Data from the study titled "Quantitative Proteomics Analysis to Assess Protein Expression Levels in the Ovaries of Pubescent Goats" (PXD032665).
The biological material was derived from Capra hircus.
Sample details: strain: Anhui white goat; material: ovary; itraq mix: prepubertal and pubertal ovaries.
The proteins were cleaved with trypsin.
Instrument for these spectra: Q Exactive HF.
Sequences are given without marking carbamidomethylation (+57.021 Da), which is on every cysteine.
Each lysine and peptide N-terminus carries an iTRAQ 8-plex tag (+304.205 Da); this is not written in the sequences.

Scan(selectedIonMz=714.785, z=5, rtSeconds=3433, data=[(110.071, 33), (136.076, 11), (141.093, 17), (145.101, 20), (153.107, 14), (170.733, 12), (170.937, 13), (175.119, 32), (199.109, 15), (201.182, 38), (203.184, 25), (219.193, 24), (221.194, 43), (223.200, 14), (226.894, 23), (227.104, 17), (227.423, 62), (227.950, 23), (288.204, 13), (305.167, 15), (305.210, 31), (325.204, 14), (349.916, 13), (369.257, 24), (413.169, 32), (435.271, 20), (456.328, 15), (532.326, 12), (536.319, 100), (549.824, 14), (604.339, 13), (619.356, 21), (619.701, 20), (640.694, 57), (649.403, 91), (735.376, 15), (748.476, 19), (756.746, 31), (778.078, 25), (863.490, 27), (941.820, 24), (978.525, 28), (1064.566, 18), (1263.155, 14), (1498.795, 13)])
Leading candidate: KGMGQM(ox)ETKPEADLFDDVITFIR [0.60]; else KGM(ox)GQMETKPEADLFDDVITFIR [0.35]
Ion assignments (first sequence): 175.119 y1; 288.204 y2; 435.271 y3; 536.319 y4; 649.403 y5; 325.204 y5++; 748.476 y6; 863.490 y7; 978.525 y8; 369.257 b1++; 640.694 b9+++; 778.078 b13+++; 735.376 b8-H2O++; 1064.566 b11-H2O++; 199.109 internal-PE-CO; 227.104 internal-PE; 413.169 internal-PEAD; 305.210 intact tag